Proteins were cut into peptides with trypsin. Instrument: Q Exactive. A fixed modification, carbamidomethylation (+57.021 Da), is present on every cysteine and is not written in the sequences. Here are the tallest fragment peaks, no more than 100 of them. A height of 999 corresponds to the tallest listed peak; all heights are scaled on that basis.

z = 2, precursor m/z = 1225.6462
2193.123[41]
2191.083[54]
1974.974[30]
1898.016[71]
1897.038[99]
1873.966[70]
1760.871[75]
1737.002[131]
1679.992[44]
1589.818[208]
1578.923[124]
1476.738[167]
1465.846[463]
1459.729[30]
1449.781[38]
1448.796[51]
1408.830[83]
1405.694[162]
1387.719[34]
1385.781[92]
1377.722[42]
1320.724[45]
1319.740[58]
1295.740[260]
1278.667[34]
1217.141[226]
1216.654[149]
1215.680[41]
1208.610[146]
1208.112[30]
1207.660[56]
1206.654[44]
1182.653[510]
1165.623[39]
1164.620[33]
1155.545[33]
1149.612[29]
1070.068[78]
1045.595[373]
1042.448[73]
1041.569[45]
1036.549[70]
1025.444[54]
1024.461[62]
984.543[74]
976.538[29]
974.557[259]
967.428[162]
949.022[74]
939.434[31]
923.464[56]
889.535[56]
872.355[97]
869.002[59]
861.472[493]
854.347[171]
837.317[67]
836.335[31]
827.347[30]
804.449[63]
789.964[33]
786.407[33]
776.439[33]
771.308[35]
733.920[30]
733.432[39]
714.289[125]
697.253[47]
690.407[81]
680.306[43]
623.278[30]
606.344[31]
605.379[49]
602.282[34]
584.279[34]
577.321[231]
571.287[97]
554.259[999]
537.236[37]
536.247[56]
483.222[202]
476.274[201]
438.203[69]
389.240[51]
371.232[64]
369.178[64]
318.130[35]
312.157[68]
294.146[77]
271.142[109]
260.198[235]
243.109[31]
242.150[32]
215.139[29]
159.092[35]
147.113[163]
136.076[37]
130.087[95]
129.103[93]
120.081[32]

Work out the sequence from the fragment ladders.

Precursor at m/z 1225.6462 and 2+, hence neutral mass 2449.278 Da.

Reading the y ions from the C-terminus, with water plus a proton (19.018) as the start:
y1 147.113: +128.095 = K
y2 260.198: +113.085 = L/I
y3 389.240: +129.042 = E
y4 476.274: +87.034 = S
y5 577.321: +101.047 = T
y6 690.407: +113.086 = L/I
y7 804.449: +114.042 = N
y8 861.472: +57.023 = G
y9 974.557: +113.085 = L/I
y10 1045.595: +71.038 = A
y11 1182.653: +137.058 = H
y12 1295.740: +113.087 = L/I
y13 1408.830: +113.090 = L/I
y14 1465.846: +57.016 = G
y15 1578.923: +113.077 = L/I
y17 1737.002: +158.079 = a gap that may be A + S, or G + T (this step gives no order)
y18 1897.038: +160.036 = C(+57.02)
Last y -> MH+ (whole peptide): 553.25 = a gap (residues unknown)

We read the b series from the N-terminus, starting from a proton (1.007):
b ion 312.157: +311.150 = a gap (residues unknown)
b ion 369.178: +57.021 = G
b ion 483.222: +114.044 = N
b ion 554.259: +71.037 = A
b ion 714.289: +160.030 = C(+57.02)
b ion 771.308: +57.019 = G
b ion 872.355: +101.047 = T
b ion 1155.545: +283.190 = a gap (residues unknown)
b ion 1405.694: +250.149 = a gap that may be H + L/I (this step gives no order)
b ion 1476.738: +71.044 = A
b ion 1589.818: +113.080 = L/I
b ion 1760.871: +171.053 = a gap that may be G + N (this step gives no order)
b ion 1873.966: +113.095 = L/I
b ion 2191.083: +317.117 = a gap that may be M + W (this step gives no order)
Whole peptide (MH+, less water) minus the last b ion: 241.19 = a gap that may be K + L/I (this step gives no order)

Putting the steps together: [311.150 Da]GNACGTLGLLHALGNLTSELK. This is not a full sequence. Read L as L or I.

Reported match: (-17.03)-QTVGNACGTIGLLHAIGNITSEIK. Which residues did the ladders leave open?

(-17.03)-QTV accounts for the 311.150 gap (calc. 311.148).
Peptide mass: 2449.264 Da (calculated).

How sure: 99%
Peak annotations: y1-H2O = 129.10 | y1-NH3 = 130.09 | y1 = 147.11 | int. TI = 215.14 | int. AIG = 242.15 | int. GNA = 243.11 | y2 = 260.20 | int. VGN = 271.14 | b3-H2O = 294.15 | b3 = 312.16 | int. TSE = 318.13 | b4 = 369.18 | y3-H2O = 371.23 | y3 = 389.24 | y4 = 476.27 | b5 = 483.22 | b6-H2O = 536.25 | b6-NH3 = 537.24 | b6 = 554.26 | y5 = 577.32 | y6 = 690.41 | b7 = 714.29 | y14++ = 733.43 | b8 = 771.31 | b16-H2O++ = 786.41 | y15++ = 789.96 | y7 = 804.45 | b9-H2O = 854.35 | y8 = 861.47 | y17++ = 869.00 | b9 = 872.36 | y18++ = 949.02 | b10-H2O = 967.43 | y9 = 974.56 | y19++ = 984.54 | b11-H2O = 1024.46 | b11-NH3 = 1025.44 | y20++ = 1041.57 | y10 = 1045.60 | y21++ = 1070.07 | b12 = 1155.55 | y11-NH3 = 1165.62 | y11 = 1182.65 | prec-H2O++ = 1216.65 | prec-NH3++ = 1217.14 | y12 = 1295.74 | b14 = 1405.69 | y13 = 1408.83 | y14 = 1465.85 | b15 = 1476.74 | y15 = 1578.92 | b16 = 1589.82 | y16 = 1679.99 | y17 = 1737.00 | b18 = 1760.87 | b19 = 1873.97 | y18 = 1897.04 | b22 = 2191.08